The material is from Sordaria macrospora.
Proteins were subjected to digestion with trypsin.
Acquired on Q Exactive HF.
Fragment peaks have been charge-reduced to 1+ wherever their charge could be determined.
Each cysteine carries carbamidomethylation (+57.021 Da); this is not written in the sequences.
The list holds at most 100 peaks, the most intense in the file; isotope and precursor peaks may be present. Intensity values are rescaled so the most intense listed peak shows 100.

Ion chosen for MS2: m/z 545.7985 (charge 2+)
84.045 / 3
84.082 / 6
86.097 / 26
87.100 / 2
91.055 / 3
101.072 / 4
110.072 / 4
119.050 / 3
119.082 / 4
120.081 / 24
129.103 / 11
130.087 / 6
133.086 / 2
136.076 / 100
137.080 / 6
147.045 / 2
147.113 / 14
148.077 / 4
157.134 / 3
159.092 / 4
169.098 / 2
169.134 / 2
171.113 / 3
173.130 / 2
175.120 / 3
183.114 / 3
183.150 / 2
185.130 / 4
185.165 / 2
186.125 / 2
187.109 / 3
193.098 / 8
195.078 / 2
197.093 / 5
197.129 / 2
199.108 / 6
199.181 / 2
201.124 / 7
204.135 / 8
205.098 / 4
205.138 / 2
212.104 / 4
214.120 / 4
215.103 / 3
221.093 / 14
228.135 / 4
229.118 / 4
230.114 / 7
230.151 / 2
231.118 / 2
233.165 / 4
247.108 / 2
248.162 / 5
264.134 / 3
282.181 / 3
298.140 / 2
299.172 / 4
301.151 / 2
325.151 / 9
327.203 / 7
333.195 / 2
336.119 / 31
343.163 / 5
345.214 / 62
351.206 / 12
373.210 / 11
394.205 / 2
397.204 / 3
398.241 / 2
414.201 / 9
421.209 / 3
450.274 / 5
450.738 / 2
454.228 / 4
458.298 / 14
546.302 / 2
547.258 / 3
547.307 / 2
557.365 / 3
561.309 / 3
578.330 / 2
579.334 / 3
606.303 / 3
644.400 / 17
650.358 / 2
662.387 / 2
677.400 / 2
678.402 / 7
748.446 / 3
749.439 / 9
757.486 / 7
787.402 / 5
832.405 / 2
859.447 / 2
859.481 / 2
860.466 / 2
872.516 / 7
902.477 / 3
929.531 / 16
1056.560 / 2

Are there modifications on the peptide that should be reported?
Yes, specifically acetylation on the N-terminus.

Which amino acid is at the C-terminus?
Lysine, written K.

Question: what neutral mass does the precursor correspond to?
The neutral mass is 1089.582 Da, from (m/z − 1.00728) × 2.

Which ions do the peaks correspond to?
147.11 is y1+ +K; 204.14 is y2+ +G; 351.21 is y3+ +F; 450.27 is y4+ +V; 578.33 is y5+ +Q; 677.40 is y6+ +V; 748.45 is y7+ +A; 215.10 is b2+ +(+42.01)-AT; 343.16 is b3+ +Q; 414.20 is b4+ +A; 129.10 is y1-H2O+; 130.09 is y1-NH3+; 186.13 is y2-H2O+; 333.20 is y3-H2O+; 561.31 is y5-NH3+; 859.48 is y8-NH3+; 197.09 is b2-H2O+; 325.15 is b3-H2O+; 187.11 is a2+; 84.05 is Imm-Q-NH3; 84.08 is Imm-K-NH3; 101.07 is Imm-Q; 120.08 is Imm-F; 205.14 is y2+ iso1

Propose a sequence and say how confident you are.
(+42.01)-ATQAVQVFGK
P(correct): 0.99

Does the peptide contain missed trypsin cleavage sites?
There are none.